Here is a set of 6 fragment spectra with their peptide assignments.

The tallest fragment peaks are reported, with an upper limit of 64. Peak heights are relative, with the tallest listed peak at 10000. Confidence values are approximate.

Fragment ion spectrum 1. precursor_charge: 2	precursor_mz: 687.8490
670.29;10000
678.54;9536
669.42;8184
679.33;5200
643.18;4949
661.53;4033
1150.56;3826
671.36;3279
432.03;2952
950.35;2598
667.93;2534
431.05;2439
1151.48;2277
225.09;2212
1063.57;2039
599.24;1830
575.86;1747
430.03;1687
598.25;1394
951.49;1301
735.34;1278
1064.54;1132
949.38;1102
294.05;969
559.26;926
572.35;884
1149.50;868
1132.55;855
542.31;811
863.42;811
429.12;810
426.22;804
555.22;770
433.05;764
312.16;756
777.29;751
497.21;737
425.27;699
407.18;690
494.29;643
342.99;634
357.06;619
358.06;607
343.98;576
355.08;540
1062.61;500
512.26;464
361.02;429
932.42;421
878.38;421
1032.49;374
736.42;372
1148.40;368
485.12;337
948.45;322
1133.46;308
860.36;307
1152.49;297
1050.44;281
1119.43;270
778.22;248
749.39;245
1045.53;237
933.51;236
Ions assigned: y4 (426.22), y5 (497.21), y6 (598.25), y7 (735.34), y8 (863.42), y9 (950.35), y10 (1063.57), y11 (1150.56), y11^2 (575.86), b2 (225.09), b3 (312.16), b4 (425.27), b5 (512.26), b7 (777.29), b8 (878.38), b9 (949.38), b10 (1050.44), y10-H2O (1045.53), y11-H2O (1132.55), b3-H2O (294.05), b4-H2O (407.18), b5-H2O (494.29), b8-H2O (860.36), b10-H2O (1032.49), b11-H2O (1119.43), a7 (749.39), precursor-H2O^2 (678.54), y7 isotope (736.42), b7 isotope (778.22), y9 isotope (951.49), y10 isotope (1064.54), y11 isotope (1151.48)
Suggested sequence: SHSLSQHTATSSK[Label:2H(4)] 99%
Elemental formula: C55H87[2H]4N19O22
Protein: Nuclear pore complex protein Nup153 (NUP153, P49790)
Protein positions: 215-227
Residues whose order the peaks leave open: S1-H2, S11-K13

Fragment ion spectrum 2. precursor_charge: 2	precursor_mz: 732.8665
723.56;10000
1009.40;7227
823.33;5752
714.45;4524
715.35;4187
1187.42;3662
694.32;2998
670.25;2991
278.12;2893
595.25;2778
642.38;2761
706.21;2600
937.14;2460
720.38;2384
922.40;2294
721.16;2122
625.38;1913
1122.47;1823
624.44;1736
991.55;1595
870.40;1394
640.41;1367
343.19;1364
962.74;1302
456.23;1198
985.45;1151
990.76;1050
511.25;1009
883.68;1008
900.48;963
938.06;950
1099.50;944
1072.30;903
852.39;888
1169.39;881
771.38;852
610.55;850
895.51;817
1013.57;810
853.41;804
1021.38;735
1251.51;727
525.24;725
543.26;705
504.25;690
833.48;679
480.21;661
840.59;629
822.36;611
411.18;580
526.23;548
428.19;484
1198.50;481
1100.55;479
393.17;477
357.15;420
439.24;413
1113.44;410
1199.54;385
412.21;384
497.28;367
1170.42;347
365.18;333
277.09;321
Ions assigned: y2 (278.12), y3 (393.17), y4 (480.21), y5 (595.25), y6 (694.32), y7 (823.33), y8 (922.40), y9 (1009.40), y10 (1122.47), y11 (1251.51), b3 (343.19), b4 (456.23), b5 (543.26), b6 (642.38), b7 (771.38), b8 (870.40), b9 (985.45), b11 (1187.42), b4-NH3 (439.24), b5-H2O (525.24), b8-H2O (852.39), b11-H2O (1169.39), a4 (428.19), precursor-H2O^2 (723.56)
Suggested sequence: VNEISVEVDSDPR[Label:13C(6)] 99%
Elemental formula: C54[13C]6H99N17O25
Protein: Multifunctional protein CAD (CAD, P27708)
Protein positions: 2188-2200
Residues whose order the peaks leave open: V1-N2, P12-R13

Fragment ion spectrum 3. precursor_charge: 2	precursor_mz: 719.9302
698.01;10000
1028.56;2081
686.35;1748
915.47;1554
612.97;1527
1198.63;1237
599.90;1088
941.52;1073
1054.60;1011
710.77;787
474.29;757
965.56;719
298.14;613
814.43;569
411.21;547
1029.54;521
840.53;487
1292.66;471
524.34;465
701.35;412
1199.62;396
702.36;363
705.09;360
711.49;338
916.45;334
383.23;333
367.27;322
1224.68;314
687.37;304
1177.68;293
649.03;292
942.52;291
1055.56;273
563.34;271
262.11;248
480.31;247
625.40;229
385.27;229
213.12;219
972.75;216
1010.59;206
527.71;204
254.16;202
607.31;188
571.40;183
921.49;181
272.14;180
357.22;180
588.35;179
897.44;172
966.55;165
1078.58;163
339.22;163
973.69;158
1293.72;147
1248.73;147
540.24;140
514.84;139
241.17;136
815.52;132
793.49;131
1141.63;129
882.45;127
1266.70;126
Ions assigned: y2 (262.11), y4 (474.29), y6 (686.35), y7 (814.43), y8 (915.47), y9 (1028.56), y11 (1198.63), y11^2 (599.90), b2 (241.17), b3 (298.14), b4 (411.21), b5 (524.34), b6 (625.40), b9 (965.56), b10 (1078.58), b11 (1177.68), b12 (1292.66), y9-H2O (1010.59), b6-H2O (607.31), a2 (213.12), a4 (383.23), y6 isotope (687.37), y7 isotope (815.52), y8 isotope (916.45), b9 isotope (966.55), y9 isotope (1029.54), y11 isotope (1199.62)
Suggested sequence: [Delta:H(2)C(2)]-TIGILTKPDLVDK 85%
Protein: Interferon-induced GTP-binding protein Mx1 (MX1, P20591)
Protein positions: 242-254
Residues whose order the peaks leave open: T1-I2, P8-D9

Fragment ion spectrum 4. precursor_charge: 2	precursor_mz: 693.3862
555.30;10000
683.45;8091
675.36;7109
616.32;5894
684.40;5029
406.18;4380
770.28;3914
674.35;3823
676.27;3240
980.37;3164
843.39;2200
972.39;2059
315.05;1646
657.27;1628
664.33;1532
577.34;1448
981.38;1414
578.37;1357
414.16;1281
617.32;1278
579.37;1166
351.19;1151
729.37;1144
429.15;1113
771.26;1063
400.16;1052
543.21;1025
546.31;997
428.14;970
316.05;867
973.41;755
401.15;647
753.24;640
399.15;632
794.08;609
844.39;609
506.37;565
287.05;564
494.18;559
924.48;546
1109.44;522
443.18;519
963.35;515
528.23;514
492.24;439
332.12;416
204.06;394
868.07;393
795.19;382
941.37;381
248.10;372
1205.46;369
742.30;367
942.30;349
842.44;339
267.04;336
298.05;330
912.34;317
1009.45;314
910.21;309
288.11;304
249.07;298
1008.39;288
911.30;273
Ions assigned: y3 (406.18), y5 (616.32), y6 (729.37), y7 (843.39), y8 (972.39), y9 (1109.44), y9^2 (555.30), b3 (414.16), b4 (543.21), b5 (657.27), b6 (770.28), b8 (980.37), b10 (1205.46), y9-H2O^2 (546.31), b6-NH3 (753.24), b8-NH3 (963.35), a6 (742.30), y5 isotope (617.32), b6 isotope (771.26), y7 isotope (844.39), y8 isotope (973.41), b8 isotope (981.38)
Suggested sequence: YLHENLPIPQR[Label:13C(6)] 99%
Elemental formula: C57[13C]6H98N18O17
Protein: Delta-1-pyrroline-5-carboxylate synthase (ALDH18A1, P54886)
Protein positions: 782-792
Residues whose order the peaks leave open: Y1-L2, P7-I8, P9-Q10

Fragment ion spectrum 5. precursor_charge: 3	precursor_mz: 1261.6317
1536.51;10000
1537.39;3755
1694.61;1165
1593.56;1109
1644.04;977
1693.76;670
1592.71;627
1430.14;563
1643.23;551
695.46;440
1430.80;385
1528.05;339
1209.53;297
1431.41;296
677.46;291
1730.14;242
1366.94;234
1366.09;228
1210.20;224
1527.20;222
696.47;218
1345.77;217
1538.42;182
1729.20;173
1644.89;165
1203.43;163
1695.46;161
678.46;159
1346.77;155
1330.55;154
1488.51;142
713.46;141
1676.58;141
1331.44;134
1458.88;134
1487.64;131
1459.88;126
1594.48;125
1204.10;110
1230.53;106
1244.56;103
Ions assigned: y12 (1345.77), y26^2 (1366.09), y28^2 (1430.14), y31^2 (1592.71), y32^2 (1643.23), y33^2 (1693.76), b8-H2O (695.46), b8-H2O isotope (696.47), y12 isotope (1346.77)
Suggested sequence: TGPAATTLPDGAAAESLVESSEVAVIGFFK[Label:13C(6)15N(2)]DVESDSAK[Label:13C(6)15N(2)] 90%
Elemental formula: C152[13C]12H260N36[15N]4O61
Protein: Protein disulfide-isomerase (P4HB, P07237)
Protein positions: 133-170
Residues whose order the peaks leave open: T1-A5, L8-D10, G11-A12, A13-I26, G27-K38

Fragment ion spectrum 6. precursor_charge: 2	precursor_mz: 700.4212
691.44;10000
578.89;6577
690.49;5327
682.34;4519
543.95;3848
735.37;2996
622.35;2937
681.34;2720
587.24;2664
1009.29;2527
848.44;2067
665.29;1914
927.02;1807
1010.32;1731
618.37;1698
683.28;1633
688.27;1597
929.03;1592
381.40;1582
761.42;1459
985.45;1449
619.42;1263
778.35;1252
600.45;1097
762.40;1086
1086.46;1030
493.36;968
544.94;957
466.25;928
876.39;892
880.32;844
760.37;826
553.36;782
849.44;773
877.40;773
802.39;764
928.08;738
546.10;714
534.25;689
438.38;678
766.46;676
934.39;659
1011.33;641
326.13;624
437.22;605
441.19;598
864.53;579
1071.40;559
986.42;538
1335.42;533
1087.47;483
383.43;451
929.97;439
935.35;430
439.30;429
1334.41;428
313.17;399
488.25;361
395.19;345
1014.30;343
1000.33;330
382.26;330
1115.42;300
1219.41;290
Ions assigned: y3 (395.19), y4 (466.25), y6 (622.35), y7 (735.37), y8 (848.44), y9 (985.45), y9^2 (493.36), y10 (1086.46), y10^2 (543.95), y11^2 (600.45), b6 (665.29), b7 (778.35), b9 (934.39), b5-H2O (534.25), b7-H2O (760.37), precursor-H2O^2 (691.44), y8 isotope (849.44), b9 isotope (935.35), y9 isotope (986.42), y10 isotope (1087.47)
Suggested sequence: EAITHLLGVALTR[Label:13C(6)] 99%
Elemental formula: C56[13C]6H108N18O18
Protein: Condensin complex subunit 1 (NCAPD2, Q15021)
Protein positions: 221-233
Residues whose order the peaks leave open: E1-A2, G8-V9, L11-R13

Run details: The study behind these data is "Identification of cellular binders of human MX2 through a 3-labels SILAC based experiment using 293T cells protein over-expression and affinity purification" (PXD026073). Organism of origin: Homo sapiens. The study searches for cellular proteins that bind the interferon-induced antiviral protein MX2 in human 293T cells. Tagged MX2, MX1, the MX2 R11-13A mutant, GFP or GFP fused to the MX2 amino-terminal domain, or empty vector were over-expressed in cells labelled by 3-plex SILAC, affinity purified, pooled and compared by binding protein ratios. Digestion: trypsin. Data were collected on LTQ Orbitrap Velos. Fragments were measured at unit resolution, so match them within 0.5 m/z.